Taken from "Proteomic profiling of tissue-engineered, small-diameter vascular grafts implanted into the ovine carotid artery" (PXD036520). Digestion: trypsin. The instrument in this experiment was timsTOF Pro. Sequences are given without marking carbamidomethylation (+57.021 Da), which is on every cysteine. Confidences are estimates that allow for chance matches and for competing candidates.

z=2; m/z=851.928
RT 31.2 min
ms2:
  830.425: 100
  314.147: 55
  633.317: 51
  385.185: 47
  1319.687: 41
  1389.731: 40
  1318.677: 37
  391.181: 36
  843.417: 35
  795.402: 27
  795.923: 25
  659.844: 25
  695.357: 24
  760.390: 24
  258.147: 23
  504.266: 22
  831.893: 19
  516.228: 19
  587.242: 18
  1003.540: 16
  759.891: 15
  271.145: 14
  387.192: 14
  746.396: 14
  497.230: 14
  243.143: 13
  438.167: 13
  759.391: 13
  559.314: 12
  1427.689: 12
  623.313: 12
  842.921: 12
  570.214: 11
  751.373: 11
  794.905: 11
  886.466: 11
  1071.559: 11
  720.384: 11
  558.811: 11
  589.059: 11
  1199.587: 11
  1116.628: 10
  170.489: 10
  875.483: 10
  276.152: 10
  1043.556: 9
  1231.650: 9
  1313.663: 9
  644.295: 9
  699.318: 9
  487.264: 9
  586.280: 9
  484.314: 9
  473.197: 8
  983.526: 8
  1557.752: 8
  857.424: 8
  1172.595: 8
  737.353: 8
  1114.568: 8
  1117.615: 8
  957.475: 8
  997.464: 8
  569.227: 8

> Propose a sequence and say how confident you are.
(carb)-AAQASDLEKIELDEK [0.85]; or anything else [0.15]

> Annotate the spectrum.
314.147 b3, 633.317 y5, 385.185 b4, 1319.687 y11 M+1, 1389.731 y12, 1318.677 y11, 391.181 y3, 843.417 parent-NH3²⁺, 659.844 y11²⁺, 695.357 y12²⁺, 760.390 y13²⁺ M+2, 258.147 y2-H2O, 504.266 y4, 587.242 b6, 1003.540 y8, 759.891 y13²⁺ M+1, 746.396 y6, 759.391 y13²⁺, 559.314 y9²⁺ M+1, 1427.689 b13, 842.921 parent-H2O²⁺, 570.214 b6-NH3, 794.905 y14²⁺, 558.811 y9²⁺, 1199.587 b11, 1116.628 y9, 276.152 y2, 1231.650 y10, 484.314 internal LEKI, 957.475 b9, 569.227 b6-H2O

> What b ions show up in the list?
b3, b4, b6, b9, b11 and b13.

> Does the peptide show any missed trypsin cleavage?
1 skipped, after K9.

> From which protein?
Transaldolase 1 (TALDO1, A0AC11BKY5), residues 284 to 298; number of other genes with the same peptide: 2.